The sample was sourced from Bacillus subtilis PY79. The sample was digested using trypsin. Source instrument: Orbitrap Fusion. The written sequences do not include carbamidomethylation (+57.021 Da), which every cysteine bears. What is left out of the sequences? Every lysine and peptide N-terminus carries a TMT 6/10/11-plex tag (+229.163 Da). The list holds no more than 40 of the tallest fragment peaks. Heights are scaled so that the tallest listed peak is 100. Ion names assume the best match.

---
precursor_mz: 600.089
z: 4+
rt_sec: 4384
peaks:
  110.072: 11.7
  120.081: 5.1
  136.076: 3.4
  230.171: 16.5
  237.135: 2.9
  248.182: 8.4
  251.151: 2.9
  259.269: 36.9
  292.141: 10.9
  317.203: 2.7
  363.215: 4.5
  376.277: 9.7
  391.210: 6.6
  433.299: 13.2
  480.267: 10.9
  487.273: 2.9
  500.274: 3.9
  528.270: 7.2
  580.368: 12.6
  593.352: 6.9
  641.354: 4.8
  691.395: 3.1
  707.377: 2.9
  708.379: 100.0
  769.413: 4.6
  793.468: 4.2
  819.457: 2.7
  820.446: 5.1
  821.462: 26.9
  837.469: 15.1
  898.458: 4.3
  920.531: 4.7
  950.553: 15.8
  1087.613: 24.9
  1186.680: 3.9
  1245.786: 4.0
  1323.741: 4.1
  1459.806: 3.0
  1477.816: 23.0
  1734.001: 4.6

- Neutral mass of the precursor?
  2396.327 Da, where the mass equals 4 times (m/z − 1.00728).

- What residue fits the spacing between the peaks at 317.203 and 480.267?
  The residue mass of tyrosine (Y) is 163.063, which matches the gap of 163.064.

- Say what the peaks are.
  {"immonium H": 110.07, "immonium F": 120.08, "immonium Y": 136.08, "tag ion": 230.17, "HV internal": 237.14, "HL internal": 251.15, "PGH internal": 292.14, "b1": 317.20, "y1": 376.28, "VPGH internal": 391.21, "y2": 433.30, "b2": 480.27, "PGHVH internal": 528.27, "y3": 580.37, "b3": 593.35, "PGHVHL internal": 641.35, "y4-H2O": 691.40, "b4": 708.38, "a5": 793.47, "y5-H2O": 819.46, "y5-NH3": 820.45, "b5": 821.46, "y5": 837.47, "b6": 920.53, "y6": 950.55, "y7": 1087.61, "y8": 1186.68, "y9": 1323.74, "y11-H2O": 1459.81, "y11": 1477.82}

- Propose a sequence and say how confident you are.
  SYIDIVPGHVHLQEFGK [99%]

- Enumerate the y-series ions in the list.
  y1, y2, y3, y5, y6, y7, y8, y9 and y11.